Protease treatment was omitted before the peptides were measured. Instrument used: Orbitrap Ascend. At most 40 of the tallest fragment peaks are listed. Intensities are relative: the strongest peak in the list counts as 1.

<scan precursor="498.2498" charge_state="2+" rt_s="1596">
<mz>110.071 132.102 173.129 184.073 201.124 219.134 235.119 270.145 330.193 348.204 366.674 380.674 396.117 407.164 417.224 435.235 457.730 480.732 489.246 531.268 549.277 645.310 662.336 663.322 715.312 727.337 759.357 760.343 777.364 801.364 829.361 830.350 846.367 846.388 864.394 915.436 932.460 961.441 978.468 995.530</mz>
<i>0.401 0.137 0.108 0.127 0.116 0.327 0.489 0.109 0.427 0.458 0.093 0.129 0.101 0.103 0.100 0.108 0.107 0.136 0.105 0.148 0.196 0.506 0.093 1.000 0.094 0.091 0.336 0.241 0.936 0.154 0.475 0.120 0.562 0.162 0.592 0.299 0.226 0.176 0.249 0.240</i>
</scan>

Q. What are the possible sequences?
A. HPISNNNSL
How sure: confident
Close rivals: none close

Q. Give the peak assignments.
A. 110.071 imm(H); 132.102 y1; 201.124 y2-H2O; 219.134 y2; 235.119 b2; 330.193 b3-H2O; 348.204 b3; 380.674 b7-NH3²⁺; 417.224 b4-H2O; 435.235 b4; 489.246 precursor-H2O²⁺; 531.268 b5-H2O; 549.277 b5; 645.310 b6-H2O; 663.322 b6; 759.357 b7-H2O; 760.343 b7-NH3; 777.364 b7; 846.388 b8-H2O; 864.394 b8

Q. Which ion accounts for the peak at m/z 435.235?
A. m/z 435.235 is assigned as b4, that is, the first 4 residues (HPIS), charge 1+.

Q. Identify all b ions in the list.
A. b2, b3, b4, b5, b6, b7 and b8.